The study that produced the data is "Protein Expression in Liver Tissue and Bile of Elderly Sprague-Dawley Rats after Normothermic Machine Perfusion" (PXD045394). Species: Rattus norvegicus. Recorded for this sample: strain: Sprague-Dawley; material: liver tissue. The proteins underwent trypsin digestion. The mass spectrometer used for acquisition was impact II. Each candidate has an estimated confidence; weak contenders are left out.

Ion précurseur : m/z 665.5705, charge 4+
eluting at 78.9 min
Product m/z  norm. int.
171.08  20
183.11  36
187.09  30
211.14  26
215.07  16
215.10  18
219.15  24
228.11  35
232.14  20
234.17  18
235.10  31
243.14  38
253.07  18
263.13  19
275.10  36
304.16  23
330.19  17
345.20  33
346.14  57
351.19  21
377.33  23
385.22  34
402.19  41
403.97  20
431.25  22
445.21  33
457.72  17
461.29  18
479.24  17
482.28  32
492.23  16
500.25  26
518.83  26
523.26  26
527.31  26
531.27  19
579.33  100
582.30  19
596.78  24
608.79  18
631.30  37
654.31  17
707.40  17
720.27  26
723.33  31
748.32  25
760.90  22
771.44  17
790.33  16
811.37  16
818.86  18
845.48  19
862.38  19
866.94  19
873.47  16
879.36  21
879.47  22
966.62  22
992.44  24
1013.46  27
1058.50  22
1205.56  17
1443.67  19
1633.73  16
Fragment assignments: 579.33 is y5, 346.14 is b3, 631.30 is b5, 445.21 is b4, 482.28 is y4, 1443.67 is y12, 215.10 is b2, 707.40 is y6
Interpretation: VDMVWVVGGSSVYQEAMNQPGHLR
Conf.: 90%
PTMs: none
Molecular formula: C116H179N33O35S2
Calculated monoisotopic mass: 2658.2683 Da
Share of listed intensity explained: 20%
Cleavages seen: 8 of 23
Protein's organism: Rattus norvegicus
Measured neutral mass: 2658.253 Da
Stretches of unproven order: V1-D2, V6-V12, Y13-N18, G21-R24